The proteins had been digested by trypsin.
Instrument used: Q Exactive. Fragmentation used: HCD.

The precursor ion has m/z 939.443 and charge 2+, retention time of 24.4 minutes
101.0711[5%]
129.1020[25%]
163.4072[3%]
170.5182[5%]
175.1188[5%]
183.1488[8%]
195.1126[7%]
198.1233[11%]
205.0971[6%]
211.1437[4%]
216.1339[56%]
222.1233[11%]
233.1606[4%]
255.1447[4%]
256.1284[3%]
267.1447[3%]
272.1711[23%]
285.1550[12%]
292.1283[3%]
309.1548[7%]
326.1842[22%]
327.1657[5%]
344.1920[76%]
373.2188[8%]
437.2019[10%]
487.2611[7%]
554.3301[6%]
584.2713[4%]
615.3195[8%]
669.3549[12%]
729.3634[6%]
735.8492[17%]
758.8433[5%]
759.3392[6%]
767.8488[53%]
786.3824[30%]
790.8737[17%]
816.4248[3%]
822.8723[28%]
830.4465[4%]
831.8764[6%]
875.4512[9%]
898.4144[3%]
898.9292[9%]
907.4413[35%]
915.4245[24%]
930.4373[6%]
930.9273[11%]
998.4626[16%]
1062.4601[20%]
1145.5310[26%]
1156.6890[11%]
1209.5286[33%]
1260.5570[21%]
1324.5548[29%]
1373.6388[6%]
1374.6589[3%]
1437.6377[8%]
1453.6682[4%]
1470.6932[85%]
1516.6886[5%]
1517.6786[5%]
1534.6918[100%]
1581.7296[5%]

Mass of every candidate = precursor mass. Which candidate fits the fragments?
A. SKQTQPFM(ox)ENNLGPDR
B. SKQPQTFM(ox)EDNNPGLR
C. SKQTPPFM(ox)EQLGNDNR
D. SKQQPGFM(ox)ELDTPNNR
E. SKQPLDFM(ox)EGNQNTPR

The peptide is SKQPLDFM(ox)EGNQNTPR (E). Matches (b and y ions) = 6 for A, 7 for B, 6 for C, 6 for D and 20 for E.

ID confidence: 99%
Explained peaks: immonium Q at 101.0711, y_1 at 175.1188, internal-PL-CO at 183.1488, b_2-H2O at 198.1233, internal-PL at 211.1437, b_2 at 216.1339, y_2-NH3 at 255.1447, y_2 at 272.1711, b_3-H2O at 326.1842, b_3-NH3 at 327.1657, b_3 at 344.1920, y_3 at 373.2188, y_4 at 487.2611, b_5 at 554.3301, y_5 at 615.3195, b_6 at 669.3549, y_6 at 729.3634, y_13-CH4SO++ at 735.8492, y_13-H2O++ at 758.8433, y_13-NH3++ at 759.3392, y_13++ at 767.8488, y_7 at 786.3824, b_7 at 816.4248, y_14-H2O++ at 822.8723, y_14++ at 831.8764, p-CH4SO++ at 907.4413, y_8 at 915.4245, p-H2O++ at 930.4373, p-NH3++ at 930.9273, y_9-CH4SO at 998.4626, y_9 at 1062.4601, y_10-CH4SO at 1145.5310, y_10 at 1209.5286, y_11-CH4SO at 1260.5570, y_11 at 1324.5548, y_12-CH4SO at 1373.6388, y_12 at 1437.6377, y_13-CH4SO at 1470.6932, y_13-H2O at 1516.6886, y_13-NH3 at 1517.6786, y_13 at 1534.6918